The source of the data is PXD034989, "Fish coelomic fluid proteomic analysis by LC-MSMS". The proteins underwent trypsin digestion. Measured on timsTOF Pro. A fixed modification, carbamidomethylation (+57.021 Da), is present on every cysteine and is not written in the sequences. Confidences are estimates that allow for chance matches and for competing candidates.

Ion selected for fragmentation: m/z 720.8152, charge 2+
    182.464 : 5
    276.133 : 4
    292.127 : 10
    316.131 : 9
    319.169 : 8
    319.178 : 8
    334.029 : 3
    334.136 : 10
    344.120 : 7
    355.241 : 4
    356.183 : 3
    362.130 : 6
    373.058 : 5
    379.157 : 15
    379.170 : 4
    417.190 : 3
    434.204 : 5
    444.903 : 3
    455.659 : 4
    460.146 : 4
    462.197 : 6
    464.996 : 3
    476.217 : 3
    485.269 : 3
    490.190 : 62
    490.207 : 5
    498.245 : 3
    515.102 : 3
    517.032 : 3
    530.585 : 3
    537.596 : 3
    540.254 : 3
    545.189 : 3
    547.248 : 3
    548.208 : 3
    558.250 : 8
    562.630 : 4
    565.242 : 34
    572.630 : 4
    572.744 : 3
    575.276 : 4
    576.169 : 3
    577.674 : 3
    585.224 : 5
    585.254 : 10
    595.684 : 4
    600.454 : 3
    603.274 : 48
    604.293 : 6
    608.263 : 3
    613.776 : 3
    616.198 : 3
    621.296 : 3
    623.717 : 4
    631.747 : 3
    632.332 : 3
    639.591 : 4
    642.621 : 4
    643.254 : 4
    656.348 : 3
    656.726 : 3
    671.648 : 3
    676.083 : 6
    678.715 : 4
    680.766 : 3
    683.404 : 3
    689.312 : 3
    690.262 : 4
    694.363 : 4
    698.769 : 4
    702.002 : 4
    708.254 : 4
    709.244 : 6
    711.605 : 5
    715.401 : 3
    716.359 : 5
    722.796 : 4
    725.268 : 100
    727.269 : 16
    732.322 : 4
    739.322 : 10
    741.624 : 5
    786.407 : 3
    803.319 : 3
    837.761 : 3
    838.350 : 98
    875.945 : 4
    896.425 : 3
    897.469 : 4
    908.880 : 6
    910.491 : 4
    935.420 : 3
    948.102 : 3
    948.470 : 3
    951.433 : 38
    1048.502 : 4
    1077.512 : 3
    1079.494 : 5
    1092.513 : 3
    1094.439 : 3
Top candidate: [Gln->pyro-Glu]-QSYQLLCMDGSR (prob. 99%)
Modifications: cyclisation to pyroglutamate on the N-terminus | Chemical formula: C59H93N17O21S2 | Calculated mass: 1439.6173 Da | Error: -1.0 ppm | Bonds covered: 7 of 11 | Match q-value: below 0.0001 | Neutral mass: 1439.616 Da
Annotation: 292.127 is int(YQ); 319.169 is y3; 334.136 is a3; 344.120 is b3-H2O; 362.130 is b3; 379.157 is int(SYQ); 434.204 is y4; 462.197 is a4; 476.217 is y8²⁺; 490.190 is b4; 540.254 is y9²⁺; 548.208 is y5-NH3; 565.242 is y5; 575.276 is a5; 603.274 is b5; 716.359 is b6; 725.268 is y6; 838.350 is y7; 951.433 is y8; 1079.494 is y9